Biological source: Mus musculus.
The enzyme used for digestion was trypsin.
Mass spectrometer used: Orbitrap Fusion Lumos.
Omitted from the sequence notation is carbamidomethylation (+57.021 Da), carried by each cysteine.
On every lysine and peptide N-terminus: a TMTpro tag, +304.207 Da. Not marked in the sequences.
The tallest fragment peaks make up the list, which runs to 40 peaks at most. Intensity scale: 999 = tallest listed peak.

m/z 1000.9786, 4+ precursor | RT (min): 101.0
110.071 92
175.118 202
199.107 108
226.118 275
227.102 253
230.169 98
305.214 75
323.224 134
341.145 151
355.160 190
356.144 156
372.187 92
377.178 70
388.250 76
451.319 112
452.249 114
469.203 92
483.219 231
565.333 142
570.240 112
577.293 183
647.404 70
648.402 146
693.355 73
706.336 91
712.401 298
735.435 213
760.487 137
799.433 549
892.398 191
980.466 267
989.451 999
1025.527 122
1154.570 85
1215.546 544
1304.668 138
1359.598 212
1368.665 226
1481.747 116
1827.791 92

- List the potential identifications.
  M[Oxidation]LFSPEEVDLPQEQPLPDQQGSPEPGEESLSDR
Reliability: high

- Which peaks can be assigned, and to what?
  175.118  y1
199.107  PE-CO internal
226.118  PQ internal
227.102  PE internal
305.214  tag ion
341.145  PDQ internal
355.160  PQE internal
356.144  PEE internal
377.178  y3
452.249  b1
469.203  PDQQ internal
483.219  PQEQ internal
565.333  b2
570.240  PEEVD internal
577.293  y5
648.402  b3-CH4SO
693.355  PQEQPL internal
706.336  y6
712.401  b3
735.435  b4-CH4SO
799.433  b4
892.398  y8
989.451  y9
1025.527  b6
1154.570  b7
1215.546  y11
1304.668  b9-CH4SO
1359.598  y13
1368.665  b9
1481.747  b10
1827.791  y17

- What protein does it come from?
  Prolyl 3-hydroxylase 1 (P3h1, Q3V1T4), residues 699 to 731.

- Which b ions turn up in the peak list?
  b1, b2, b3, b4, b6, b7, b9 and b10.

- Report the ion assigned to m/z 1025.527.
  Assignment for m/z 1025.527: b6, i.e. the first 6 residues (MLFSPE), charge 1+.

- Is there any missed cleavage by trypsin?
  No.